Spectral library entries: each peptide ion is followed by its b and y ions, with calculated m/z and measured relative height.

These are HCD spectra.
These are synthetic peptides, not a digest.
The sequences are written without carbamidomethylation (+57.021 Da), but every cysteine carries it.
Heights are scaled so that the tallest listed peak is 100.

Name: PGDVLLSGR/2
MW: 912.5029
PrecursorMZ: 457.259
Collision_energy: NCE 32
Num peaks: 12
155.0815 61 b2
175.1190 100 y1
270.1085 62 b3
319.1725 23 y3
369.1768 33 b4
432.2565 52 y4
482.2609 17 b5
545.3406 63 y5
644.4090 25 y6
739.3985 9 b8
759.4359 39 y7
816.4574 82 y8

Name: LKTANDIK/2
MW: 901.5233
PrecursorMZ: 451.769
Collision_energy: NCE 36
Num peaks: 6
147.1128 59 y1
242.1863 17 b2
260.1969 48 y2
395.2269 11 y7²⁺
560.3038 14 y5
661.3515 100 y6

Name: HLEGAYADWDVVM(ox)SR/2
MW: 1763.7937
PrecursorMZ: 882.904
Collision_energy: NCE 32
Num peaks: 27
175.1190 7 y1
251.1503 100 b2
262.1510 5 y2
380.1928 11 b3
409.1864 2 y3
437.2143 4 b4
508.2514 22 b5
508.2548 22 y4
607.3232 13 y5
629.2804 3 b11²⁺
629.2820 3 y10²⁺
671.3148 10 b6
722.3502 4 y6
742.3519 5 b7
857.3788 10 b8
908.4294 14 y7
1023.4564 7 y8
1043.4581 3 b9
1094.4935 10 y9
1158.4851 6 b10
1257.5535 13 b11
1257.5569 13 y10
1328.5940 5 y11
1356.6219 2 b12
1385.6155 13 y12
1514.6581 25 y13
1627.7421 4 y14

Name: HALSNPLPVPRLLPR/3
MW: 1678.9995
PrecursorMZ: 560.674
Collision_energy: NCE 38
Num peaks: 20
175.1190 21 y1
209.1033 100 b2
272.1717 11 y2
322.1874 7 b3
376.2505 3 y6²⁺
385.2558 3 y3
409.2194 2 b4
474.3111 23 y8²⁺
498.3398 3 y4
523.2623 26 b5
579.3795 49 y10²⁺
636.4009 18 y11²⁺
679.9170 49 y12²⁺
736.4590 82 y13²⁺
751.4937 6 y6
771.9775 77 y14²⁺
830.4519 3 b8
947.6149 23 y8
1060.6990 2 y9
1157.7517 8 y10

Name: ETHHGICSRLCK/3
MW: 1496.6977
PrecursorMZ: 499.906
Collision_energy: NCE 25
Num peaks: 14
147.1128 12 y1
231.0975 5 b2
368.1565 16 b3
412.1993 7 y6²⁺
468.7413 4 y7²⁺
497.2520 69 y8²⁺
505.2154 5 b4
565.7815 100 y9²⁺
634.3110 45 y10²⁺
663.3607 5 y5
676.3033 17 b11²⁺
684.8348 5 y11²⁺
823.3913 7 y6
993.4968 3 y8

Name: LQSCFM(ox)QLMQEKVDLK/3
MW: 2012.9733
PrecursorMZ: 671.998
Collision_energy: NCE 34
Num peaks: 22
147.1128 51 y1
242.1499 58 b2
260.1969 100 y2
329.1819 9 b3
375.2238 27 y3
474.2922 17 y4
495.7681 6 y8²⁺
552.3101 2 y9²⁺
602.3872 19 y5
636.2810 5 b5
689.8571 6 y11²⁺
731.4298 16 y6
763.3913 7 y12²⁺
783.3164 9 b6
859.4883 19 y7
877.8992 2 b14²⁺
886.9226 11 y14²⁺
934.4412 2 b15²⁺
990.5289 40 y8
1103.6129 18 y9
1231.6715 9 y10
1378.7069 4 y11

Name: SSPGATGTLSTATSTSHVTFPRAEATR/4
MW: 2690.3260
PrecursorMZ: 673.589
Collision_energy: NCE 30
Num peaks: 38
175.0713 11 b2
175.1190 2 y1
329.1456 2 b4
347.2037 2 y3
400.1827 5 b5
428.8984 6 y11³⁺
457.9091 2 y12³⁺
474.2565 5 y8²⁺
491.5917 5 y13³⁺
520.6024 2 y14³⁺
524.7803 14 y9²⁺
554.2849 17 y15³⁺
574.3146 14 y10²⁺
577.9639 10 y16³⁺
611.6465 10 y17³⁺
640.6572 26 y18³⁺
642.8440 20 y11²⁺
678.3519 11 y19³⁺
686.3600 35 y12²⁺
712.0344 10 y20³⁺
731.0416 31 y21³⁺
736.8839 34 y13²⁺
764.7241 25 y22³⁺
780.3999 72 y14²⁺
782.3838 7 b24³⁺
788.4032 11 y23³⁺
807.4103 17 y24³⁺
822.3972 2 b18²⁺
830.9237 100 y15²⁺
839.7454 50 b26³⁺
839.7612 50 y25³⁺
866.4423 55 y16²⁺
916.9661 51 y17²⁺
960.4633 85 b11
960.4821 85 y18²⁺
1017.0242 19 y19²⁺
1067.5480 5 y20²⁺
1096.0587 9 y21²⁺

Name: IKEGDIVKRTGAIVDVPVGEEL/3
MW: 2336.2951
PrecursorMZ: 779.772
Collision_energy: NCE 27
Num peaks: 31
132.1019 13 y1
242.1863 5 b2
261.1445 12 y2
371.2289 3 b3
390.1871 1 y3
447.2086 4 y4
543.2773 4 b5
546.2770 1 y5
634.8697 3 b12²⁺
643.3297 22 y6
656.3614 3 b6
691.4117 6 b13²⁺
727.8961 1 y14²⁺
740.9459 10 b14²⁺
742.3981 4 y7
755.4298 2 b7
791.9436 4 y15²⁺
798.4594 40 b15²⁺
847.9936 100 b16²⁺
896.5200 15 b17²⁺
946.0542 45 b18²⁺
974.5649 23 b19²⁺
1039.0862 44 b20²⁺
1048.5653 5 y20²⁺
1069.5775 2 y10
1103.6075 16 b21²⁺
1112.6128 2 y21²⁺
1268.7321 1 b12
1454.7849 2 y14
1595.9115 3 b15
1694.9800 2 b16

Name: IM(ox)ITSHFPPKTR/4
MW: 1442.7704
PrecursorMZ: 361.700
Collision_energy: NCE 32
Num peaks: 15
175.1190 47 y1
261.1267 11 b2
276.1666 26 y2
299.6872 37 y5²⁺
350.1783 3 b6²⁺
404.2616 10 y3
441.7509 7 y7²⁺
472.2390 2 b8²⁺
485.2669 6 y8²⁺
501.3144 55 y4
535.7907 13 y9²⁺
598.3671 100 y5
635.3367 3 b11²⁺
699.3494 3 b6
745.4355 17 y6

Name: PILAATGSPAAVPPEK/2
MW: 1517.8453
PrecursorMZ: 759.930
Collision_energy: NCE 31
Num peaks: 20
147.1128 6 y1
211.1441 32 b2
324.2282 22 b3
373.2082 5 y3
395.2653 12 b4
466.3024 7 b5
470.2609 100 y4
567.3501 3 b6
569.3293 5 y5
640.3665 2 y6
711.4036 6 y7
808.4564 10 y8
895.4883 4 y9
950.5306 4 b11
952.5098 10 y10
1049.5990 5 b12
1053.5575 13 y11
1124.5946 12 y12
1195.6317 10 y13
1308.7158 11 y14

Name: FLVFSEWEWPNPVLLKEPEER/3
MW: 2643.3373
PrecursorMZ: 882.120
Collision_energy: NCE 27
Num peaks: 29
175.1190 6 y1
261.1598 100 b2
304.1616 11 y2
360.2282 43 b3
394.2009 3 y6²⁺
507.2849 7 y8²⁺
507.2966 7 b4
594.3286 4 b5
605.3455 14 y10²⁺
659.2995 12 y5
662.3670 5 y11²⁺
710.8934 63 y12²⁺
723.3712 5 b6
787.3945 9 y6
803.9330 42 y13²⁺
868.4543 21 y14²⁺
900.4785 8 y7
909.4505 3 b7
961.4940 29 y15²⁺
1013.5626 9 y8
1026.0153 14 y16²⁺
1038.4932 3 b8
1069.5312 27 y17²⁺
1143.0656 26 y18²⁺
1192.5997 12 y19²⁺
1209.6837 9 y10
1224.5724 3 b9
1420.7794 21 y12
1606.8588 3 y13

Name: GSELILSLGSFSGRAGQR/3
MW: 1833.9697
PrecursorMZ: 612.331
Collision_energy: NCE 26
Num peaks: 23
145.0608 2 b2
175.1190 1 y1
274.1034 9 b3
322.6830 1 y6²⁺
360.1990 1 y3
366.1990 1 y7²⁺
387.1874 15 b4
431.2361 1 y4
439.7332 1 y8²⁺
483.2492 5 y9²⁺
500.2715 11 b5
511.7599 25 y10²⁺
568.3020 14 y11²⁺
611.8180 68 y12²⁺
613.3555 4 b6
668.3600 100 y13²⁺
700.3876 2 b7
724.9020 57 y14²⁺
781.4441 19 y15²⁺
813.4716 1 b8
845.9654 5 y16²⁺
870.4931 1 b9
965.4911 1 y9

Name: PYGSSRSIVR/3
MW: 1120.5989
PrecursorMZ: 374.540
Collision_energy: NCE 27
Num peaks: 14
175.1190 6 y1
261.1234 1 b2
274.1874 1 y2
315.7059 1 y5²⁺
318.1448 1 b3
359.2219 1 y6²⁺
368.1747 1 b7²⁺
387.2714 1 y3
402.7379 1 y7²⁺
424.7167 1 b8²⁺
431.2487 50 y8²⁺
474.3035 2 y4
512.7803 100 y9²⁺
735.3420 1 b7

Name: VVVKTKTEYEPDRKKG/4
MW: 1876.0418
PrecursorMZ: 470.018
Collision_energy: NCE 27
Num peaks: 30
199.1441 15 b2
204.1343 1 y2
244.6688 4 y4²⁺
298.2125 1 b3
350.7086 12 y6²⁺
378.7525 1 b7²⁺
408.2069 1 y10³⁺
415.2299 1 y7²⁺
450.9052 1 y11³⁺
463.9135 1 b12³⁺
484.5878 3 y12³⁺
488.3304 1 y4
496.7616 5 y8²⁺
515.9472 1 b13³⁺
527.2861 18 y13³⁺
558.6456 1 b14³⁺
560.3090 100 y14³⁺
589.3268 1 b10²⁺
593.3317 37 y15³⁺
611.8068 4 y10²⁺
655.4501 1 b6
675.8542 3 y11²⁺
695.3666 1 b12²⁺
700.4100 7 y6
726.3781 16 y12²⁺
790.4255 7 y13²⁺
829.4526 1 y7
839.9598 1 y14²⁺
992.5160 1 y8
1222.6062 1 y10